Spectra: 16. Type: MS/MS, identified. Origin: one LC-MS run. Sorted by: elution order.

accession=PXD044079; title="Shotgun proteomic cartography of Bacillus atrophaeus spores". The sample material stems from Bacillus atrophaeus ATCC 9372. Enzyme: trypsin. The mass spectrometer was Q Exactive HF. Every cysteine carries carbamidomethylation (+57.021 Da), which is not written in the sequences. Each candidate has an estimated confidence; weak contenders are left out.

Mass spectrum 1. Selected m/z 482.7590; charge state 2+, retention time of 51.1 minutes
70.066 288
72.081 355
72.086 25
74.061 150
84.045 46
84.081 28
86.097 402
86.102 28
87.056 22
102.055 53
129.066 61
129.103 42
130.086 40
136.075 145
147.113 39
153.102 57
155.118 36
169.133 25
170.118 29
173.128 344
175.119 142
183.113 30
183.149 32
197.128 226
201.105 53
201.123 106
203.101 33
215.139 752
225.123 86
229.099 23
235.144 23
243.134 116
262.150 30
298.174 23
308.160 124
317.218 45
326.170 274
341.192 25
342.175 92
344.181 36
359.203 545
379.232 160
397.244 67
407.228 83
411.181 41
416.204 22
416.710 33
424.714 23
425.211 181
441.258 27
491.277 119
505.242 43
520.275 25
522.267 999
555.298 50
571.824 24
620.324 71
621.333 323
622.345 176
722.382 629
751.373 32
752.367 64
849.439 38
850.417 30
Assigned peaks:
immonium P 70.066
immonium V 72.081
immonium T 74.061
immonium E-H2O 84.045
immonium L/I 86.097
a1 102.055
immonium Y 136.075
int(TV-CO) 173.128
y1 175.119
int(TV-H2O) 183.113
int(TV) 201.123
a2 215.139
b2-H2O 225.123
b2 243.134
y2 262.150
b3-H2O 326.170
y3-H2O 341.192
y3-NH3 342.175
b3 344.181
y3 359.203
y4-NH3 505.242
y4 522.267
y5 621.333
y6 722.382
Proposed peptides:
* EITVYPSR | 99%
Protein: Zinc finger DksA/TraR C4-type domain-containing protein (BATR1942_13230, A0ABN3ZFH5)
Protein's organism: Bacillus atrophaeus

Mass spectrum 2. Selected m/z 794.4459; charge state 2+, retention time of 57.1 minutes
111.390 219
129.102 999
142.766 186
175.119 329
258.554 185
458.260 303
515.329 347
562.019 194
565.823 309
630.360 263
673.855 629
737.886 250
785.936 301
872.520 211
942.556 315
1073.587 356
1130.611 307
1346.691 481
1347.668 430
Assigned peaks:
y1 175.119
b4 458.260
y4 515.329
y10 2+ 565.823
y5 630.360
y12 2+ 673.855
prec-NH3 2+ 785.936
y8 942.556
b10 1073.587
y12 1346.691
Proposed peptides:
* LKTDGMALKDQLVR | 90%
Protein: YtxH domain-containing protein (BATR1942_02625, A0ABM5LUE9)
Protein's organism: Bacillus atrophaeus

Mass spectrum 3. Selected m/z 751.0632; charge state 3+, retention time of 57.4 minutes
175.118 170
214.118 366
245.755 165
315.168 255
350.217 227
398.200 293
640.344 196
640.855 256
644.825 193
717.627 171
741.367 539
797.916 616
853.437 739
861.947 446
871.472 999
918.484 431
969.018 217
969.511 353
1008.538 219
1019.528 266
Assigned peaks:
y1 175.118
b2 214.118
b3 315.168
b4-H2O 398.200
y13 2+ 640.344
y15 2+ 741.367
y16 2+ 797.916
y17-NH3 2+ 853.437
y17 2+ 861.947
y9 871.472
y18 2+ 918.484
y19 2+ 969.018
y19 2+ 13C 969.511
y10 1008.538
y20 2+ 1019.528
Proposed peptides:
* VNTTIQISDTGIHPGSGVGNKR | 90%
Protein: Germination protease (gpr, A0ABM5LZ34)
Protein's organism: Bacillus atrophaeus

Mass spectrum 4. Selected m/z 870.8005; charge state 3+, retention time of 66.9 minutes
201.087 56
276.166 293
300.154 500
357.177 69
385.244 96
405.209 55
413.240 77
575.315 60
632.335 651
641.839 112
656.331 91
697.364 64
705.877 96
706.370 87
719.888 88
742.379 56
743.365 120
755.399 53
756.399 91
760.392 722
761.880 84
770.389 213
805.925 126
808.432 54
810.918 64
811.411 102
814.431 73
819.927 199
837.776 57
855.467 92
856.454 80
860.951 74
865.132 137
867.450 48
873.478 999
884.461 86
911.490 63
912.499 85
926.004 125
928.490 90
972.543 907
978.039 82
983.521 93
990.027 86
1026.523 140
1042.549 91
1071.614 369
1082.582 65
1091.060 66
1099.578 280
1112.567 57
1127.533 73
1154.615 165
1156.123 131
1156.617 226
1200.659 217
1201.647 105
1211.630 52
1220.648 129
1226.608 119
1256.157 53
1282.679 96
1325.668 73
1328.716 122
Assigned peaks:
int(AE) 201.087
y2 276.166
b3 300.154
int(EIN) 357.177
a4 385.244
y3 405.209
b4 413.240
y5 575.315
y6 632.335
b11 2+ 641.839
b6 656.331
b12-NH3 2+ 697.364
b12 2+ 705.877
y13-H2O 2+ 719.888
y7-H2O 742.379
y7-NH3 743.365
b7 755.399
y7 760.392
b13-NH3 2+ 761.880
b13 2+ 770.389
b14-H2O 2+ 810.918
b14-NH3 2+ 811.411
b14 2+ 819.927
y22 3+ 837.776
y8-H2O 855.467
y8-NH3 856.454
b15-NH3 2+ 860.951
prec-NH3 3+ 865.132
y8 873.478
b8 911.490
b16 2+ 926.004
y16 2+ 928.490
y9 972.543
y17 2+ 978.039
b17 2+ 990.027
b9 1026.523
y18 2+ 1042.549
y10 1071.614
y19-NH3 2+ 1091.060
y19 2+ 1099.578
b10 1154.615
y20 2+ 1156.123
y20 2+ 13C 1156.617
y11 1200.659
y21-H2O 2+ 1211.630
y21 2+ 1220.648
y22 2+ 1256.157
b11 1282.679
y12 1328.716
Proposed peptides:
* VAEINEVRDKQQEVVIQGAVETR | 99%
Protein: DNA-directed RNA polymerase subunit beta' (rpoC, A0ABM5M3F4)
Protein's organism: Bacillus atrophaeus

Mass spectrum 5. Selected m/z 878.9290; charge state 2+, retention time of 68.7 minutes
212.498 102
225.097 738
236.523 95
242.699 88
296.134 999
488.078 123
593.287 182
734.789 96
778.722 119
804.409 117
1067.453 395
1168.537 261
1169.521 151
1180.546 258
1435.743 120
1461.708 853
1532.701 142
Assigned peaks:
b2 225.097
b3 296.134
y10 1067.453
y11 1180.546
y14 1461.708
Proposed peptides:
* SHAPLAIGGFTDANEEK | 90%
Protein: YthA (BATR1942_13150, A0ABM5M0K8)
Protein's organism: Bacillus atrophaeus

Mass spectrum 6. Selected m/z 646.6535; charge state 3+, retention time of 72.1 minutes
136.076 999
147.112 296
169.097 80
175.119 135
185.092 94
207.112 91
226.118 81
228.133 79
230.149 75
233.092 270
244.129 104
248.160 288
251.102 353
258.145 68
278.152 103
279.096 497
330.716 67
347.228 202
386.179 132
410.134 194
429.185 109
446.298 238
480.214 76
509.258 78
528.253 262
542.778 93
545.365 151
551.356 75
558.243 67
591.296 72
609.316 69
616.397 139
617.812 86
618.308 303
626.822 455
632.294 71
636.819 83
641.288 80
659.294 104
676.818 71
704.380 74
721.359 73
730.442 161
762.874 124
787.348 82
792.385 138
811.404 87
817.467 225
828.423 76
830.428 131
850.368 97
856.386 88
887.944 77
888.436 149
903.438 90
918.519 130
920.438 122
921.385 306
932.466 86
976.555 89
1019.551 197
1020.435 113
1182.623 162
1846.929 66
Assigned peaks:
immonium Y 136.076
y1 147.112
y2-H2O 230.149
int(DK) 244.129
y2 248.160
a2 251.102
b2 279.096
y3 347.228
y4 446.298
y5 545.365
y6 616.397
y13-H2O 2+ 704.380
y7 730.442
b14-H2O 2+ 787.348
y8 817.467
y15 2+ 830.428
y16 2+ 887.944
y9 918.519
b8 1020.435
y11 1182.623
Proposed peptides:
* YDFSDKYTTSNAVVVTK | 99%
Protein: Cystine ABC transporter (Substrate-binding lipoprotein) (BATR1942_20480, A0ABM5M4V6)
Protein's organism: Bacillus atrophaeus

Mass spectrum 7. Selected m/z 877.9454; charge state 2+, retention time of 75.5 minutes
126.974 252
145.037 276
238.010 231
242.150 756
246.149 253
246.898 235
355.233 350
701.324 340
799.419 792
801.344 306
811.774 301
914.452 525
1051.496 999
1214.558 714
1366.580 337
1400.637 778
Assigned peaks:
b3 242.150
b4 355.233
y7 799.419
y8 914.452
y9 1051.496
y10 1214.558
y11 1400.637
Proposed peptides:
* GAILWYHDHAMALTR | 90%
Protein: Spore copper-dependent laccase (Outer coat) (BATR1942_00660, A0ABN3Z8T9)
Protein's organism: Bacillus atrophaeus

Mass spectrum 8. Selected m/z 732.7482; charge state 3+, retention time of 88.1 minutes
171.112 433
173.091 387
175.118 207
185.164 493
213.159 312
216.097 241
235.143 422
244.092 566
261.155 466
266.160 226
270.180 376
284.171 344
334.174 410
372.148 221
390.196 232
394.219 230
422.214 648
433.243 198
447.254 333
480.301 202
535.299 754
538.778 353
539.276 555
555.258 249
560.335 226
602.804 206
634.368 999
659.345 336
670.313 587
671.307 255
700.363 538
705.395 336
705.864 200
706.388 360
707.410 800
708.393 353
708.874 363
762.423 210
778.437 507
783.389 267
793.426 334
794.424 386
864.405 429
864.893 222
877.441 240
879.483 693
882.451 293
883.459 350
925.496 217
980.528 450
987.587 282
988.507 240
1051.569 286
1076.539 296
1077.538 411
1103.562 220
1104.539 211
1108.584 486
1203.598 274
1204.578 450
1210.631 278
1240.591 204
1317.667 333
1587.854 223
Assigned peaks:
y4 447.254
y5 560.335
y6 707.410
y7 778.437
y8 879.483
y9 980.528
b10 987.587
y10 1051.569
y11 1108.584
Proposed peptides:
* KKVSVIGAGFTGATTAFLTAQK | 90%
Protein: Malate dehydrogenase (mdh, A0ABM5M028)
Protein's organism: Bacillus atrophaeus

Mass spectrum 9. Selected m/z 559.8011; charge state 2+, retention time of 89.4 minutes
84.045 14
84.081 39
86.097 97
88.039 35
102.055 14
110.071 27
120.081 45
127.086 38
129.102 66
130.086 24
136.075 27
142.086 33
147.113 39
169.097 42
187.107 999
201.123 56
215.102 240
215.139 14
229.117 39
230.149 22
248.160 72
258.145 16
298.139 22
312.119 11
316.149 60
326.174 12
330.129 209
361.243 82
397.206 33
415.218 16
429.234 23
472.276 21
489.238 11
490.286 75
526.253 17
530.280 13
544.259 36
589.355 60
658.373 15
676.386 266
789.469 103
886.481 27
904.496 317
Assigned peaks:
immonium E-H2O 84.045
immonium K-NH3 84.081
immonium L/I 86.097
a1 88.039
immonium E 102.055
y1-H2O 129.102
y1-NH3 130.086
y1 147.113
a2 187.107
int(LS) 201.123
b2 215.102
int(LT) 215.139
int(DL) 229.117
y2-H2O 230.149
y2 248.160
int(DLS-H2O) 298.139
b3-H2O 312.119
int(DLS) 316.149
b3 330.129
y3 361.243
int(VDLS) 415.218
int(LSVE) 429.234
y4-H2O 472.276
y4 490.286
y5 589.355
y6-H2O 658.373
y6 676.386
y7 789.469
y8-H2O 886.481
y8 904.496
Proposed peptides:
* DVDLSVELTK | 99%
Protein: Inosine-5'-monophosphate dehydrogenase (guaB, A0ABM5M3C1)
Protein's organism: Bacillus atrophaeus

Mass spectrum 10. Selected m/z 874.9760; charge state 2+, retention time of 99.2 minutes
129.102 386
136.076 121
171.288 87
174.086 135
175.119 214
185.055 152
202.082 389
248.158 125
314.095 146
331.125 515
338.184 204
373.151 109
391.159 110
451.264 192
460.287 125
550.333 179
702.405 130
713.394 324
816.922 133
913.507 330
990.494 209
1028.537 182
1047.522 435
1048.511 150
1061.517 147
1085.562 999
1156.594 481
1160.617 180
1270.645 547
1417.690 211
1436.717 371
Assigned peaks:
y1-H2O 129.102
y2 248.158
b4 460.287
b6 702.405
y10 1047.522
y13 1436.717
Proposed peptides:
* KAIFEISDEINGLATK | 90%
Protein: Dihydrolipoamide acetyltransferase component of pyruvate dehydrogenase complex (BATR1942_05070, A0ABM5LW19)
Protein's organism: Bacillus atrophaeus

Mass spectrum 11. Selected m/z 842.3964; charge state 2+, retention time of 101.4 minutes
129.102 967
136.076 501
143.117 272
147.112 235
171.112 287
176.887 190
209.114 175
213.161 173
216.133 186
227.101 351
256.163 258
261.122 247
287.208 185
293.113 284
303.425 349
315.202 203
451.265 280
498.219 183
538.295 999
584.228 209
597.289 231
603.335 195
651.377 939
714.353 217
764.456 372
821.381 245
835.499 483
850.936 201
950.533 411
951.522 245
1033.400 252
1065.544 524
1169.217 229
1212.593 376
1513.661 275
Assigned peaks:
immonium Y 136.076
a2 143.117
b2 171.112
y3 451.265
y4 538.295
y5 651.377
y6 764.456
y7 835.499
y8 950.533
b10 1033.400
y9 1065.544
y10 1212.593
y13 1513.661
Proposed peptides:
* VAGDEM[Oxidation]DDAIISYIR | 99%
Protein: Cell shape-determining protein MreB (mreB, A0ABN3ZG78)
Protein's organism: Bacillus atrophaeus

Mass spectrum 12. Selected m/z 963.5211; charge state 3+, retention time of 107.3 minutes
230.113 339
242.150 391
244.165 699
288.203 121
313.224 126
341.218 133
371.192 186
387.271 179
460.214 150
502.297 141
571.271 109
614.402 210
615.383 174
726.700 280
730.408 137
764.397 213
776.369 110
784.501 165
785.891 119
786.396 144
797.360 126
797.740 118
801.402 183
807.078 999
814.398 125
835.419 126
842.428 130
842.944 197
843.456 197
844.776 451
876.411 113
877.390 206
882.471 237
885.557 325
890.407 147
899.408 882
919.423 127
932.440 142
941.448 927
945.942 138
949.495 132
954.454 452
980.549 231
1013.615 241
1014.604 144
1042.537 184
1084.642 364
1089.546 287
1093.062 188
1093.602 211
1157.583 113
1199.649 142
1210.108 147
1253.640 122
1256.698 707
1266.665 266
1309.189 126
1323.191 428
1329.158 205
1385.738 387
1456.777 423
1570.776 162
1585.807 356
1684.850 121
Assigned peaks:
y2 244.165
b4 460.214
b7 801.402
y23 3+ 882.471
b19 2+ 1089.546
b10 1199.649
b21 2+ 1210.108
b22 2+ 1266.665
b23 2+ 1323.191
Proposed peptides:
* RSTDVLEIRELLEEHNAGDIQIIPK | 90%
Protein: Pyruvate kinase (BATR1942_12375, A0ABM5M011)
Protein's organism: Bacillus atrophaeus
Likely co-fragmented peptide: VAAVEAEGDAQTGINIVLR (2+, m/z 963.52): b3 242.150, y2 288.203, b4 341.218, y3 387.271, y7 784.501, y9 1013.615, y10 1084.642, y12 1256.698, y13 1385.738, y14 1456.777, y15 1585.807

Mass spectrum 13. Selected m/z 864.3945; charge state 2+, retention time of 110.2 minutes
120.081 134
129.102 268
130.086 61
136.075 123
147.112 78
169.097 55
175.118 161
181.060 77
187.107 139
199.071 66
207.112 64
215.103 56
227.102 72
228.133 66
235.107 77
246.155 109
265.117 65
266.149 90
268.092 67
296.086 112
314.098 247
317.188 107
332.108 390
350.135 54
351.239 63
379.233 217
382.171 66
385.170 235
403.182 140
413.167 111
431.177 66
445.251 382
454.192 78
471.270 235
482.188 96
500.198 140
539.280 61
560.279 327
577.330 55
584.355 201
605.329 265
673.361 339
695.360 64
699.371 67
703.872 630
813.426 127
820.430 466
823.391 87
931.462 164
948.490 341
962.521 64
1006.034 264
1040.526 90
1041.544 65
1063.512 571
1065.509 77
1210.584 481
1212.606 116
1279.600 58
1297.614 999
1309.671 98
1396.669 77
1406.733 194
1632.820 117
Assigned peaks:
immonium F 120.081
int(VS-H2O) 169.097
y1 175.118
int(VS) 187.107
b2-H2O 199.071
int(SF-CO) 207.112
int(DV) 215.103
int(SF) 235.107
y2 246.155
b3-H2O 314.098
b3 332.108
int(SFD) 350.135
a4 403.182
b4-H2O 413.167
b4 431.177
y4 445.251
b5-H2O 500.198
y5 560.279
y6 673.361
y7 820.430
y8-NH3 931.462
y8 948.490
y9 1063.512
y10 1210.584
y11-H2O 1279.600
y11 1297.614
Proposed peptides:
* ESDVSFDQFLDQAAR | 99%
Protein: 5'-methylthioadenosine/S-adenosylhomocysteine nucleosidase (mtnN, A0ABM5LZJ8)
Protein's organism: Bacillus atrophaeus

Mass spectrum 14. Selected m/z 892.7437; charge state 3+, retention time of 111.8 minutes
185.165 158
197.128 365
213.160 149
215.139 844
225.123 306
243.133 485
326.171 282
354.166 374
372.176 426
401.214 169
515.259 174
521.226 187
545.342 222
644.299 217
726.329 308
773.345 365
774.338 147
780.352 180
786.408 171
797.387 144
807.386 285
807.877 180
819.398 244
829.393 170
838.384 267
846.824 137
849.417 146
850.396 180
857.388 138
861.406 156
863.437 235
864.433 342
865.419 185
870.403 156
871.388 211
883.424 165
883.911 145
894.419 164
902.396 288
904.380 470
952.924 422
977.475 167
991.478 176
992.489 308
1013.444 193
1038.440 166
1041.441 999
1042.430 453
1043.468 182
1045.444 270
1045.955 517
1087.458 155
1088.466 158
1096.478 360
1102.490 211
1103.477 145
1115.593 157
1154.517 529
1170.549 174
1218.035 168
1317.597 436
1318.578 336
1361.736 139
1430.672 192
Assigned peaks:
a2 215.139
b2-H2O 225.123
b2 243.133
b3-H2O 354.166
b3 372.176
y3 401.214
y4 515.259
y8 2+ 521.226
y5 644.299
y6 773.345
y12 2+ 780.352
y14 2+ 902.396
y7 904.380
y15 2+ 952.924
y8 1041.441
y16 2+ 1045.955
y17-H2O 2+ 1087.458
y17 2+ 1096.478
y9 1154.517
y10 1317.597
y11 1430.672
Proposed peptides:
* ELELTWTEDELYIHMEENPER | 99%
Protein: Putative cysteine ligase BshC (bshC, A0ABN3Z9N7)
Protein's organism: Bacillus atrophaeus

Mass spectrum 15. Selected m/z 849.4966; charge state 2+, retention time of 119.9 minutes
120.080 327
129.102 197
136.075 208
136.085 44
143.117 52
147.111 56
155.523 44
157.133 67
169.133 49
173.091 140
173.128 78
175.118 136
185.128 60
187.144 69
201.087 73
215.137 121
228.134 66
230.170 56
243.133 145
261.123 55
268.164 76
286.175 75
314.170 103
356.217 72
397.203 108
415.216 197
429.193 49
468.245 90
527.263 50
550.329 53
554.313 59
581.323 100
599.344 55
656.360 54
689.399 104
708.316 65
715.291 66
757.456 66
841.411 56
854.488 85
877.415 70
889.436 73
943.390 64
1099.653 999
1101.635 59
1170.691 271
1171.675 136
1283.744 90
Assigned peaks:
y1-H2O 129.102
y1 147.111
int(AL-CO) 157.133
b2 173.091
int(AL) 185.128
int(LE-CO) 215.137
int(LE) 243.133
b3-H2O 268.164
b3 286.175
int(ALE) 314.170
int(LEL) 356.217
b4-H2O 397.203
b4 415.216
y10 2+ 550.329
b6-H2O 581.323
b6 599.344
y6 689.399
y10 1099.653
y11 1170.691
Proposed peptides:
* TALELAPSLLGCLLVK | 90%
Protein: Putative 3-methyladenine DNA glycosylase (BATR1942_17265, A0ABM5M2I8)
Protein's organism: Bacillus atrophaeus

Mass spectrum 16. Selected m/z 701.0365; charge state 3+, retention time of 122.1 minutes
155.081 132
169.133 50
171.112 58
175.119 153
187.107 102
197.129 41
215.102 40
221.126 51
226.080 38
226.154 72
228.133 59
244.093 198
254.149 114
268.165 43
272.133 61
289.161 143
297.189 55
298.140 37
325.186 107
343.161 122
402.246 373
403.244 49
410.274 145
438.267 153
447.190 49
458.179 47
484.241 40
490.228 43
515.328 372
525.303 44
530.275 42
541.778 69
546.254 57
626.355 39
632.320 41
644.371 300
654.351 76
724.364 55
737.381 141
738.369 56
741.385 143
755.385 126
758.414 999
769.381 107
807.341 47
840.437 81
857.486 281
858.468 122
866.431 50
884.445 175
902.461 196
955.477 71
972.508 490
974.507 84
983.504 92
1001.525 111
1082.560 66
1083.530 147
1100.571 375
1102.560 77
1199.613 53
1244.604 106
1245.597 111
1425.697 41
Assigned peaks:
b2 155.081
int(PV-CO) 169.133
int(VA) 171.112
y1 175.119
int(DV-CO) 187.107
int(PV) 197.129
int(DV) 215.102
a3 226.154
int(VQ) 228.133
int(QD) 244.093
b3 254.149
int(PVA) 268.165
y2-NH3 272.133
y2 289.161
a4 297.189
b4 325.186
int(VQD) 343.161
y3 402.246
a5 410.274
b5 438.267
int(FVQD) 490.228
y4 515.328
b6 525.303
y9-H2O 2+ 541.778
y5-H2O 626.355
y5 644.371
b7 654.351
b8-H2O 737.381
y6-NH3 741.385
b8 755.385
y6 758.414
y7 857.486
b9-H2O 884.445
b9 902.461
y8-NH3 955.477
y8 972.508
b10 1001.525
y9-H2O 1082.560
y9-NH3 1083.530
y9 1100.571
b12 1244.604
Proposed peptides:
* GPVALSETFVQDVNEILNR | 99%
Protein: tRNA-binding domain-containing protein (BATR1942_12715, A0ABM5LZX0)
Protein's organism: Bacillus atrophaeus